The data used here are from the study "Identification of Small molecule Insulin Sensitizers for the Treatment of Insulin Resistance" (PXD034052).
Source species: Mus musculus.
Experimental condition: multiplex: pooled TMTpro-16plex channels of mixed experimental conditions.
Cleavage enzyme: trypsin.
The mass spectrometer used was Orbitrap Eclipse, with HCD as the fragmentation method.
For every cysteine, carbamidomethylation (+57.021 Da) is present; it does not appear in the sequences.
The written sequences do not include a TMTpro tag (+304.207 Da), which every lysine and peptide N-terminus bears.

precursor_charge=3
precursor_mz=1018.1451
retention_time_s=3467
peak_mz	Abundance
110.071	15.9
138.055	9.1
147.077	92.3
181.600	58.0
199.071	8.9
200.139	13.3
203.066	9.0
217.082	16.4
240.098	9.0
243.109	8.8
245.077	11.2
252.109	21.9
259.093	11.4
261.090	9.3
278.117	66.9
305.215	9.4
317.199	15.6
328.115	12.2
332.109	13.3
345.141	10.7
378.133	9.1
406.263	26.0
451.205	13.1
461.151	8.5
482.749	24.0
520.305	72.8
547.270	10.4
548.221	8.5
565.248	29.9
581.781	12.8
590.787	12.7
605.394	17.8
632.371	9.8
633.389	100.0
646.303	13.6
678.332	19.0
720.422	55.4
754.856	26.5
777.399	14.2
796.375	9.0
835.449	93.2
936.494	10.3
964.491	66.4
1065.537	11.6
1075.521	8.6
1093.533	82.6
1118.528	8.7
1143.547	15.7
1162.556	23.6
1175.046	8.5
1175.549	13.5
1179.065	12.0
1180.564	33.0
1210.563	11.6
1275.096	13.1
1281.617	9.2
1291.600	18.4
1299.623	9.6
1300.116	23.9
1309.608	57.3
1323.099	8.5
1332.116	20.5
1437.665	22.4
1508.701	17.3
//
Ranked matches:
#1 TNISDEESEQATEM(+15.99)LVHNAQNLMQ (prob. 98%)
Mods: oxidation on M14
Chemical formula: C118[13C]7H203N33[15N]2O49S2
Mass error: +1.6 ppm
Share of listed intensity explained: 73%
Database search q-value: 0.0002
Stretches of unproven order: T12-N18, Q20-L22
Labelled peaks:
- 147.077: y1
- 278.117: y2
- 406.263: b1
- 520.305: b2
- 633.389: b3
- 720.422: b4
- 835.449: b5
- 964.491: b6
- 1093.533: b7
- 1180.564: b8
- 1309.608: b9
- 1437.665: b10
- 1508.701: b11
- 1175.046: b18++
- 1210.563: b19++
- 261.090: y2-NH3
- 1075.521: b7-H2O
- 1162.556: b8-H2O
- 1291.600: b9-H2O
- 1323.099: b21-NH3++
- 605.394: a3
- 936.494: a6
- 1065.537: a7
- 1281.617: a9
- 199.071: internal ES-H2O
- 203.066: internal SD
- 217.082: internal ES
- 243.109: internal QN
- 245.077: internal DE
- 252.109: internal HN
- 259.093: internal EE
- 332.109: internal SDE
- 345.141: internal SEQ
- 378.133: internal TEM(+15.99)
- 451.205: internal HNAQ
- 461.151: internal SDEE
- 110.071: imm(H)
- 305.215: whole tag
- 1175.549: b18++ 13C